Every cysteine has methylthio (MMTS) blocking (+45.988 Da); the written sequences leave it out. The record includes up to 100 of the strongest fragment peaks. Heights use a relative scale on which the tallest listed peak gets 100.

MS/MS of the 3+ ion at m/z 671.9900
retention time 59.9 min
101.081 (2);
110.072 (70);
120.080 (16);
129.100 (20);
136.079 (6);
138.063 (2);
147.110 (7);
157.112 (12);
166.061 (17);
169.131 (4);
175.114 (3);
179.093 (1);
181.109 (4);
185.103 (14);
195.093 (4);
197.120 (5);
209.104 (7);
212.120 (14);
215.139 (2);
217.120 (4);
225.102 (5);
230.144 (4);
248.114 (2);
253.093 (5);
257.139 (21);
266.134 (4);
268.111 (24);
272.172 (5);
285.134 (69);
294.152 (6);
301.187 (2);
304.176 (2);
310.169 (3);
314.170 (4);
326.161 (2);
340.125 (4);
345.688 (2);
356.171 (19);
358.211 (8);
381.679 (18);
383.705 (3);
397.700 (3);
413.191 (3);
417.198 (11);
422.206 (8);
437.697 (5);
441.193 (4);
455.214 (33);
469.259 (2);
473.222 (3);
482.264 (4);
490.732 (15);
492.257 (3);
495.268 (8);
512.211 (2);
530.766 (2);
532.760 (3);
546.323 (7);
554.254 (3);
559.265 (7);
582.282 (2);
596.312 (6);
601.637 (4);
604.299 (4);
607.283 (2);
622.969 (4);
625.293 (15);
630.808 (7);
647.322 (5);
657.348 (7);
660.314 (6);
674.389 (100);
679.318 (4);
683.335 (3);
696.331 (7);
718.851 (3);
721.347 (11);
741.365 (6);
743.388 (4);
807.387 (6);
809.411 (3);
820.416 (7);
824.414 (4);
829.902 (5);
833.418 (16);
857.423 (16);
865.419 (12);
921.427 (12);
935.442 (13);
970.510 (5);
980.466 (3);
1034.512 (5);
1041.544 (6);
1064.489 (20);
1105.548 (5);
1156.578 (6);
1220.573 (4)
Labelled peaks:
mz,ion
110.072,immonium H
120.080,immonium F
147.110,y1
257.139,a2
285.134,b2
294.152,y2
301.187,y3-CH4SO
340.125,int(SHD)
356.171,b3
358.211,y4-CH4SO
397.700,b7(2+)
422.206,y4
455.214,b8(2+)
469.259,b4
490.732,b9(2+)
495.268,y5-CH4SO
559.265,y5
596.312,y6-CH4SO
604.299,b11(2+)
622.969,y17(3+)
647.322,y12-CH4SO(2+)
660.314,y6
679.318,y12(2+)
743.388,y7-CH4SO
807.387,y7
829.902,y15(2+)
833.418,y16-CH4SO(2+)
857.423,y8-CH4SO
865.419,y16(2+)
921.427,y8
970.510,y9-CH4SO
980.466,b9
1034.512,y9
1041.544,y10-CH4SO
1105.548,y10
1156.578,y11-CH4SO
1220.573,y11
First choice: FHALTSHDAINFTHGAM[Oxidation]K (near certain)
Elemental formula: C89H132N26O26S; Calculated monoisotopic mass: 2012.9527 Da; Matched intensity: 48%; Precursor neutral mass: 2012.948 Da

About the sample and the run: Material from Campylobacter jejuni subsp. jejuni 81116 was analysed. Experimental condition: strain: 81116; genome: CP000814; material: cells; extract: periplasmic proteins (osmotic shock, TCA precipitation); medium: BHI with 5% fetal bovine serum; time: 16-18 h; setting: microaerobic, 37 °C. The peptides result from digestion with trypsin. The peptides were measured on Q Exactive.